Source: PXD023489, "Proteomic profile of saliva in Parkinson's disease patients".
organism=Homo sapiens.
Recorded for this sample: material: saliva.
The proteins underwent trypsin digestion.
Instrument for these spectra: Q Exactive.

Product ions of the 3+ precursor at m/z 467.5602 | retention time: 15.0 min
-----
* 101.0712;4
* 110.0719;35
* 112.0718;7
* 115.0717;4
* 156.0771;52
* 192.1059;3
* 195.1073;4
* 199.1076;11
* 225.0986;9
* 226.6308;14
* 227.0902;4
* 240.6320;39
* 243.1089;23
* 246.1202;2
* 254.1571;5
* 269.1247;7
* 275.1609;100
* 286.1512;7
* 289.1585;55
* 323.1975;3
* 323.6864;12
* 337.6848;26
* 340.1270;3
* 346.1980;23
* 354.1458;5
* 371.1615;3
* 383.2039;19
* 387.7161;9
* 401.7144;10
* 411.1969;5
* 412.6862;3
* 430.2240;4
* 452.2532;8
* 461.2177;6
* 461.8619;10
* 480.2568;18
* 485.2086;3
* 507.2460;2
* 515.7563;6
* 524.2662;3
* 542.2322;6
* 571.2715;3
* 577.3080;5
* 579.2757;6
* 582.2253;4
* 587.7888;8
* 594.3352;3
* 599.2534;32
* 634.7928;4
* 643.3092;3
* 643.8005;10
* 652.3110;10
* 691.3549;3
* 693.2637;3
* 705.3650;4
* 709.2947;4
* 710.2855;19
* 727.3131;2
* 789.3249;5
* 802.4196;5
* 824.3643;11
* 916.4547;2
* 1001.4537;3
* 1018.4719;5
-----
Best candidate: unassigned
Measured neutral mass: 1399.659 Da